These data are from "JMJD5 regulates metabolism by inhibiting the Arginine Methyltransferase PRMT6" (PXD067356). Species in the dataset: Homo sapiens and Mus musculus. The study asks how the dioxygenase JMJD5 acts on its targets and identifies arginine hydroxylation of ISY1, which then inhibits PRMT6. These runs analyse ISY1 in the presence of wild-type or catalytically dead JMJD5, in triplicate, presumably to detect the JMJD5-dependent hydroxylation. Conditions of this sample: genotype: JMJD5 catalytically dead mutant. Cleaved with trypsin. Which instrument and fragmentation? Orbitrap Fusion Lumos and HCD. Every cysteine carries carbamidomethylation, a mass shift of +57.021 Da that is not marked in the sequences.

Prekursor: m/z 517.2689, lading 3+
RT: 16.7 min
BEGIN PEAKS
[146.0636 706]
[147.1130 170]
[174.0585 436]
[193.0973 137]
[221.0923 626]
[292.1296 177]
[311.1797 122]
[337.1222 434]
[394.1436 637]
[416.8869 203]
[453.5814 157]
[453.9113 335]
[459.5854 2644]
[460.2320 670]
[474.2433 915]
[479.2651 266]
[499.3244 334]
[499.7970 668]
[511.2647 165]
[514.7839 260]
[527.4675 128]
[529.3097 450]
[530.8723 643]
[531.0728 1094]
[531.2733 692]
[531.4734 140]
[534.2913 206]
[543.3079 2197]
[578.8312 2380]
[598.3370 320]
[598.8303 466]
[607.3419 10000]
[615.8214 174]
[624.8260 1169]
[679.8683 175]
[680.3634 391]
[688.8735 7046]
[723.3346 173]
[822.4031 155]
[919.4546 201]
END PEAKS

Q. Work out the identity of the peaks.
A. 147.1130: y1 +K; 529.3097: y4 +PER; 499.7970: y9^2+; 543.3079: y10^2+ +S; 578.8312: y11^2+ +A; 607.3419: y12^2+ +G; 688.8735: y13^2+ +Y; 459.5854: y13^3+; 174.0585: b1 +(ac)-M; 337.1222: b2 +Y; 394.1436: b3 +G; 598.3370: y12-H2O^2+; 598.8303: y12-NH3^2+; 679.8683: y13-H2O^2+; 680.3634: y13-NH3^2+; 146.0636: a1; 511.2647: prec-H2O^3+; 193.0973: int YG-CO; 221.0923: int YG; 292.1296: int YGA

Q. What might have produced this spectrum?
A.
1. (ac)-MYGASGGRAKPERK - 99%